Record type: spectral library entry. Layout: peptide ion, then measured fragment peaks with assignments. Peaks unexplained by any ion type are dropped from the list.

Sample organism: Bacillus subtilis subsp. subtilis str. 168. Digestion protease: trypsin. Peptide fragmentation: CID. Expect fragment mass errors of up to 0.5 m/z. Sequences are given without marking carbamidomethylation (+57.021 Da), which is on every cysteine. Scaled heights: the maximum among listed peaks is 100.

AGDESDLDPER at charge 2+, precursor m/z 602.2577
'1030.47' '2' <b10 M+1>, '1029.41' '6' <b10>, '961.56' '3' <y8 M+1>, '960.55' '9' <y8>, '832.44' '16' <y7 M+1>, '831.44' '51' <y7>,
'804.30' '14' <b8 M+1>, '803.30' '57' <b8>, '786.37' '2' <b8-H2O M+1>, '785.32' '14' <b8-H2O>, '745.48' '8' <y6 M+1>, '744.37' '34' <y6>,
'689.29' '5' <b7 M+1>, '688.30' '31' <b7>, '671.29' '2' <b7-H2O M+1>, '670.30' '11' <b7-H2O>, '630.43' '8' <y5 M+1>, '629.35' '31' <y5>,
'593.43' '33' <p-H2O 2+>, '575.17' '15' <b6>, '517.25' '9' <y4 M+1>, '516.24' '72' <y4>, '442.24' '5' <b5-H2O>, '416.23' '10' <y7 2+>,
'402.25' '12' <y3 M+1>, '401.21' '100' <y3>, '374.15' '3' <b4 M+1>, '373.11' '11' <b4>, '355.21' '11' <b4-H2O>, '345.23' '4' <a4>,
'244.07' '7' <b3>
Estimated confidence: very strong

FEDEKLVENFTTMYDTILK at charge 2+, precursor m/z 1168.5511
'1747.90' '10' <b14>, '1688.95' '48' <y14 M+1>, '1688.06' '46' <y14>, '1584.89' '11' <b13>, '1575.96' '60' <y13 M+1>, '1574.91' '73' <y13>,
'1476.78' '88' <y12 M+1>, '1475.82' '100' <y12>, '1347.72' '51' <y11 M+1>, '1346.83' '65' <y11>, '1233.82' '20' <y10 M+1>, '1232.74' '48' <y10>,
'1086.63' '36' <y9 M+1>, '1085.63' '62' <y9>, '1030.85' '39' <y17 2+>, '984.59' '24' <y8>, '973.03' '38' <y16 2+>, '884.57' '10' <y7 M+1>,
'883.61' '17' <y7>, '862.66' '26' <b7 M+1>, '861.60' '49' <b7>, '843.56' '15' <b7-H2O>, '763.45' '13' <b6 M+1>, '762.45' '37' <b6>,
'752.50' '18' <y6>, '745.64' '13' <b6-H2O M+1>, '744.48' '24' <b6-H2O>, '649.24' '18' <b5>, '589.39' '11' <y5>, '474.32' '21' <y4>
Estimated confidence: very strong